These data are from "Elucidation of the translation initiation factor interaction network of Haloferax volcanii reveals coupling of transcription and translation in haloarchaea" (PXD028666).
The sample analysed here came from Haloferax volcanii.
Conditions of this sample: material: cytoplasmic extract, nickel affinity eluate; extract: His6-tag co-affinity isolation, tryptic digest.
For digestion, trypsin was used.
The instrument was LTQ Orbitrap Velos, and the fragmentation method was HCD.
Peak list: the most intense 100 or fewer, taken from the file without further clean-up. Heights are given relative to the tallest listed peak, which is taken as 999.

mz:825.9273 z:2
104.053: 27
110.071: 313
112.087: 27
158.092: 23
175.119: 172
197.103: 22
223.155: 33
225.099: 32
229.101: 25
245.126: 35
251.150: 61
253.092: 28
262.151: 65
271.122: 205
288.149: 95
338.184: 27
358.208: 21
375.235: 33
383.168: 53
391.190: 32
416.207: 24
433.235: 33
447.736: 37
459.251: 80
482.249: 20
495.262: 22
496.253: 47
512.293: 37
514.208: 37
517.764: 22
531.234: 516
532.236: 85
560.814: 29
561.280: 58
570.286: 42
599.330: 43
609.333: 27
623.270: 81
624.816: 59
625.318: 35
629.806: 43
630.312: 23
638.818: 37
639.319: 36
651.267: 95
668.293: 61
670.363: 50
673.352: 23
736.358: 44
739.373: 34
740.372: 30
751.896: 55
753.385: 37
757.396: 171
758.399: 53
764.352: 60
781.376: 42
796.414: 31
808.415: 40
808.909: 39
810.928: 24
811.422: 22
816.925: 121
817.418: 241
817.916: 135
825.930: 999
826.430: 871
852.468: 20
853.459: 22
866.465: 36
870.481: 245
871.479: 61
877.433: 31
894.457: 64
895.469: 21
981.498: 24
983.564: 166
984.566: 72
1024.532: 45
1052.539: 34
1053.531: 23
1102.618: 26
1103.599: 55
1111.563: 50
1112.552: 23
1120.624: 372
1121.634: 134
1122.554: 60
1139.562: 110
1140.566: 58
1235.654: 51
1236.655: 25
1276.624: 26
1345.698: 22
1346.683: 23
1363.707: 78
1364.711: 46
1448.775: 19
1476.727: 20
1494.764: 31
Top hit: MRQDHLISASHLSR 0.99
Monoisotopic mass: 1649.8420 Da | Bonds covered: 12 of 13 | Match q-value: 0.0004 | From protein: Aspartate carbamoyltransferase (pyrB, A0A558G866) | Position in protein: 1-14 | Precursor neutral mass: 1649.840 Da | Residues the ladder does not order: M1-R2
Peak identities: 104.053 (Imm-M), 110.071 (Imm-H), 112.087 (Imm-R-NH3), 158.092 (y1-NH3+), 175.119 (y1+), 197.103 (internal SH-CO), 223.155 (internal HL-CO), 225.099 (internal SH), 245.126 (y2-NH3+), 251.150 (internal HL), 253.092 (internal DH), 262.151 (y2+), 271.122 (b2-NH3+), 288.149 (b2+), 338.184 (internal SHL), 358.208 (y3-NH3+), 375.235 (y3+), 383.168 (internal SASH), 416.207 (b3+), 447.736 (b7++), 482.249 (b8-H2O++), 495.262 (y4-NH3+), 512.293 (y4+), 514.208 (b4-NH3+), 517.764 (b9-H2O++), 531.234 (b4+), 532.236 (b4+ 13C), 560.814 (y10++), 561.280 (b10-H2O++), 570.286 (b10++), 599.330 (y5+), 629.806 (b11-H2O++), 630.312 (b11-H2O++ 13C), 638.818 (b11++), 639.319 (b11++ 13C), 651.267 (b5-NH3+), 668.293 (b5+), 670.363 (y6+), 673.352 (y12-H2O++), 751.896 (y13-NH3++), 753.385 (a6+), 757.396 (y7+), 758.399 (y7+ 13C), 764.352 (b6-NH3+), 781.376 (b6+), 816.925 (precursor-H2O++), 817.418 (precursor-NH3++), 817.916 (precursor-NH3++ 13C), 825.930 (precursor++), 826.430 (precursor++ 13C), 852.468 (y8-H2O+), 853.459 (y8-NH3+), 866.465 (a7+), 870.481 (y8+), 871.479 (y8+ 13C), 877.433 (b7-NH3+), 894.457 (b7+), 895.469 (b7+ 13C), 981.498 (b8+), 983.564 (y9+), 984.566 (y9+ 13C), 1024.532 (a9+), 1052.539 (b9+), 1102.618 (y10-H2O+), 1103.599 (y10-NH3+), 1111.563 (a10+), 1120.624 (y10+), 1121.634 (y10+ 13C), 1139.562 (b10+), 1140.566 (b10+ 13C), 1235.654 (y11+), 1236.655 (y11+ 13C), 1276.624 (b11+), 1345.698 (y12-H2O+), 1346.683 (y12-NH3+), 1363.707 (y12+), 1364.711 (y12+ 13C), 1476.727 (b13+)